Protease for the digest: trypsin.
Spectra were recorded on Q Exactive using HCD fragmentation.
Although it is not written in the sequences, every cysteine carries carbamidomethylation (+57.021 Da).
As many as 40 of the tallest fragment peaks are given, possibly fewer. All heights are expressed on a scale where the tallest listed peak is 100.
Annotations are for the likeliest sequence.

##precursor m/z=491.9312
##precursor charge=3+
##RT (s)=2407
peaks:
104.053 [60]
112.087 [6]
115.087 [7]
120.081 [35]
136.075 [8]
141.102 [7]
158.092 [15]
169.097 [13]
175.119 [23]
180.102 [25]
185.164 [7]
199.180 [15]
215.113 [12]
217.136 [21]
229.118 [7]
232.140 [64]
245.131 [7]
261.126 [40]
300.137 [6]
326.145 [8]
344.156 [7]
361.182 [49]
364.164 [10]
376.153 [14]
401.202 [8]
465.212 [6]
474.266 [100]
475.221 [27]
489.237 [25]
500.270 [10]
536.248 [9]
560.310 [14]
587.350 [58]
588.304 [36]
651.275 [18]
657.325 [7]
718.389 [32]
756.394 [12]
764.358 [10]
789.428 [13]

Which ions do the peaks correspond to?
175.119 = y1+ +R, 232.140 = y2+ +G, 361.182 = y3+ +E, 474.266 = y4+ +I, 587.350 = y5+ +I, 718.389 = y6+ +M, 789.428 = y7+ +A, 261.126 = b2+ +IM(+15.99), 489.237 = b4+ +LD, 588.304 = b5+ +V, 756.394 = b7+ +PA, 158.092 = y1-NH3+, 215.113 = y2-NH3+, 344.156 = y3-NH3+, 560.310 = a5+, 141.102 = PA-CO internal, 169.097 = PA internal, 217.136 = MI-CO internal, 229.118 = LD internal, 245.131 = MI internal, 300.137 = PAM internal, 376.153 = M(+15.99)LD internal, 475.221 = M(+15.99)LDV internal, 104.053 = M immonium, 112.087 = R-NH3 immonium

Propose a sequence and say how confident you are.
IM(+15.99)LDVPAMIIEGR
Confidence: almost certain

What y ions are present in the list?
y1, y2, y3, y4, y5, y6 and y7.

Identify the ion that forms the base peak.
You are looking at y4+ at m/z 474.266, which corresponds to the last 4 residues (IEGR), charge 1+.

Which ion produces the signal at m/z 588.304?
The m/z 588.304 peak is b5+, meaning the first 5 residues (IMLDV), charge 1+.